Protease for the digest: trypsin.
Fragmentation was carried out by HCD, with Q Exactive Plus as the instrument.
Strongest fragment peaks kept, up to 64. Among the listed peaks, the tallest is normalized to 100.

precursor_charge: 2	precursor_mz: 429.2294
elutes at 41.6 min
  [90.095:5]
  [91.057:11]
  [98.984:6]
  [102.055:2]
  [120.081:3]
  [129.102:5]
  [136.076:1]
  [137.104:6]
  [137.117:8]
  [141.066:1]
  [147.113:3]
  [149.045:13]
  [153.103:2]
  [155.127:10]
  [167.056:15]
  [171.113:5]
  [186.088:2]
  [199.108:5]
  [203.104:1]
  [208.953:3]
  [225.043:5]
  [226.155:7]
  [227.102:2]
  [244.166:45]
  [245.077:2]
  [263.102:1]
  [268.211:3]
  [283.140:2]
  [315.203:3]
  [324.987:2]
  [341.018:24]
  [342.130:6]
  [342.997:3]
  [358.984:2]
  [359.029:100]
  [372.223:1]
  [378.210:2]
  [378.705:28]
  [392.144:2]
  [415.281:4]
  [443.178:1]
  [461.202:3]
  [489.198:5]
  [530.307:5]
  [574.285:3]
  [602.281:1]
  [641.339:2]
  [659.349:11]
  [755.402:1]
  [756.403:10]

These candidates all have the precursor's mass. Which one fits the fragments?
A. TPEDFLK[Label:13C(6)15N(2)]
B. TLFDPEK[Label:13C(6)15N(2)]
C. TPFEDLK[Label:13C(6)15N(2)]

A fits best.

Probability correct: 0.99
What each peak is: {"155.127": "y1+", "268.211": "y2+", "415.281": "y3+", "530.307": "y4+", "659.349": "y5+", "756.403": "y6+", "378.705": "y6++", "199.108": "b2+", "443.178": "b4+", "137.117": "y1-H2O+", "641.339": "y5-H2O+", "171.113": "a2+", "342.130": "int(PED)", "392.144": "int(EDF)", "489.198": "int(PEDF)", "602.281": "int(PEDFL)", "102.055": "E immonium", "120.081": "F immonium"}